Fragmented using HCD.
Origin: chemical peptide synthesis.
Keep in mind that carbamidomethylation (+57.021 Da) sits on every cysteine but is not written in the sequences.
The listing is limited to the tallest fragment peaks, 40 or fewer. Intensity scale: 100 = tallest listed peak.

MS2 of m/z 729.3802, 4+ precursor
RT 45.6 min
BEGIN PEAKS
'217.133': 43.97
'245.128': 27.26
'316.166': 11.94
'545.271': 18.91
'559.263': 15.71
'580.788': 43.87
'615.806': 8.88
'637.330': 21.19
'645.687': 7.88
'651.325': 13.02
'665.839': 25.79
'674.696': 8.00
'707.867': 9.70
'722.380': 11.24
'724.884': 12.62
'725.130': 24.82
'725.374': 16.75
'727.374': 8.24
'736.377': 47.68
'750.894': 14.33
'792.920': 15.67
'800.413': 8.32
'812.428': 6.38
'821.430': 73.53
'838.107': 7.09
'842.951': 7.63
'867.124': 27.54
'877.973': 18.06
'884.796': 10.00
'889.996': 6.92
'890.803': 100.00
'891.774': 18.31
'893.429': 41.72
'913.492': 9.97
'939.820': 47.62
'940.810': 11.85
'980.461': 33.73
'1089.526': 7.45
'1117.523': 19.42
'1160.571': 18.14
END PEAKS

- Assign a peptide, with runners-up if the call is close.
  1. PFASLSRDSGAALGLGIALHSPCYAQVR (near certain, 99%)

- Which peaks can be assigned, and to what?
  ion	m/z
a2	217.133
b2	245.128
b3	316.166
b11++	545.271
y9++	559.263
b12++	580.788
y10++	615.806
b13++	637.330
b20+++	645.687
y11++	651.325
b14++	665.839
b21+++	674.696
y12++	707.867
b15++	722.380
p-H2O++++	724.884
p-NH3++++	725.130
p-NH3++++ iso1	725.374
y13-H2O++	727.374
y13++	736.377
b16++	750.894
y14++	792.920
y23+++	800.413
y15-H2O++	812.428
y15++	821.430
y24+++	838.107
b18++	842.951
y25+++	867.124
y16++	877.973
y26+++	890.803
y7	893.429
y17++	913.492
y27+++	939.820
y8	980.461
b11	1089.526
y9	1117.523
b12	1160.571

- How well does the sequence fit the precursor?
  Since the calculated m/z is 729.3803, the error works out to -0.1 ppm.